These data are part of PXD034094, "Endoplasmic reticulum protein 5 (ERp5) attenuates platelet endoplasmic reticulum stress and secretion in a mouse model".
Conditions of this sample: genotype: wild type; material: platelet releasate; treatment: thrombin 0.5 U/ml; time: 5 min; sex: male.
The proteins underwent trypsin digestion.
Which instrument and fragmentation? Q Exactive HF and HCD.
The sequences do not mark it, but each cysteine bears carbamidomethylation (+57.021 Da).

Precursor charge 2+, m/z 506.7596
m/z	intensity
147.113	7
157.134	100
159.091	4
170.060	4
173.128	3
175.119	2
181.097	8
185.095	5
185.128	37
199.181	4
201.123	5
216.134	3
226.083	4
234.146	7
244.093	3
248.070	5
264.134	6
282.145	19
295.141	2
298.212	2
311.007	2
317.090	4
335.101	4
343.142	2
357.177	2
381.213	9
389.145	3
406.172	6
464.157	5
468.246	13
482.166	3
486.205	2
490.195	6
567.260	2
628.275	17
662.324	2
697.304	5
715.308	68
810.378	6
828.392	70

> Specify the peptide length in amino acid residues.
Length: 9 residues.

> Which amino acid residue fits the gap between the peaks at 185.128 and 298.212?
Spacing 113.084 -> leucine or isoleucine (L/I), residue mass 113.084.

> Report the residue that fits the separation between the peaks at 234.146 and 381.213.
The difference is 147.067, which corresponds to phenylalanine (F), residue mass 147.068.

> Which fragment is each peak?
{"y1": 147.113, "y2": 234.146, "y3": 381.213, "y4": 468.246, "y5": 628.275, "y6": 715.308, "y7": 828.392, "b2": 185.128, "b3": 298.212, "y2-H2O": 216.134, "y6-H2O": 697.304, "y7-H2O": 810.378, "a2": 157.134, "int. IS-CO": 173.128, "int. IS": 201.123, "int. SC": 248.070, "int. SCS-H2O": 317.090, "int. SCS": 335.101}

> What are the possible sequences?
* AIISCSFSK (near certain)

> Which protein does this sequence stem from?
C4b-binding protein (C4bpa, P08607), residues 339 to 347 (other genes whose proteins hold it: 1).